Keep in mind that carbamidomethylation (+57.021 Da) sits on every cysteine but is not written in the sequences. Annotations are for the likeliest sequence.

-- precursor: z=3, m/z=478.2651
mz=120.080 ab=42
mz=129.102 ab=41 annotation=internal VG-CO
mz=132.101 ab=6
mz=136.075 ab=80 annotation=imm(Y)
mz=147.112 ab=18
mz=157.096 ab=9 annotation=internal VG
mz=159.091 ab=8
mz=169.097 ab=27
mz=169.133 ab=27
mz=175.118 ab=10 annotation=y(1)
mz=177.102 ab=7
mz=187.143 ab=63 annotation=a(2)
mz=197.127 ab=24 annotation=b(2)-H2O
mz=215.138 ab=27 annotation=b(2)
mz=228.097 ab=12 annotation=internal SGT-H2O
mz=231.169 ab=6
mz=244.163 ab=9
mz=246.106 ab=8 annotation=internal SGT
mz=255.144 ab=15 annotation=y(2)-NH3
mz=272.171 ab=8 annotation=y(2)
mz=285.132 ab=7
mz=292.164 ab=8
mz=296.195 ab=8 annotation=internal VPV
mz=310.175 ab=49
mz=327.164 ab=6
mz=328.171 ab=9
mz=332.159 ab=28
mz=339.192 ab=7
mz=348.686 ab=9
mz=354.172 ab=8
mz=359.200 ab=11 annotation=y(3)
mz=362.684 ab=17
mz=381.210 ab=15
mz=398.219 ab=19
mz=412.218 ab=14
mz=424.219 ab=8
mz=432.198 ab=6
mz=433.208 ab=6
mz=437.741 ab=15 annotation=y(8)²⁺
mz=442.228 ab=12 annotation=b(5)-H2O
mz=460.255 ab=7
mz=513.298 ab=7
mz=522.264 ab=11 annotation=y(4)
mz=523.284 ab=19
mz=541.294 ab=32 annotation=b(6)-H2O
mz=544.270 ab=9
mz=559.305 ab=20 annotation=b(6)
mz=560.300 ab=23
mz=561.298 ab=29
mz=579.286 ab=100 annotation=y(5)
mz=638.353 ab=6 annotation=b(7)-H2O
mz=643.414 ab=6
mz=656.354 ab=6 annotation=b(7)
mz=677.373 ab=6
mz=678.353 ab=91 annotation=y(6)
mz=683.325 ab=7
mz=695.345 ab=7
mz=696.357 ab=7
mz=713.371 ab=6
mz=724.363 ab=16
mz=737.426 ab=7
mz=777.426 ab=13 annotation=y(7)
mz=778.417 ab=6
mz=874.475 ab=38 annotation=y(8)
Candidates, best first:
1) TLSGTVPVVGYSPR - very high, 99%
PTMs: none
Formula: C64H105N17O20
Calculated monoisotopic mass: 1431.7722 Da
Precursor mass error: +0.9 ppm
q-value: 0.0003
Protein: Zinc finger protein ztf-7 (ztf-7, Q20448)
Location: 170-183
Precursor neutral mass: 1431.773 Da

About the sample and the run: Biological source: Caenorhabditis elegans. Sample conditions: material: embryos; treatment: heat stress (26 °C); extract: GFP-Trap immunoprecipitation. Digestion of the proteins employed trypsin. The peptide ions were fragmented by HCD; the mass spectrometer was Orbitrap Exploris 480.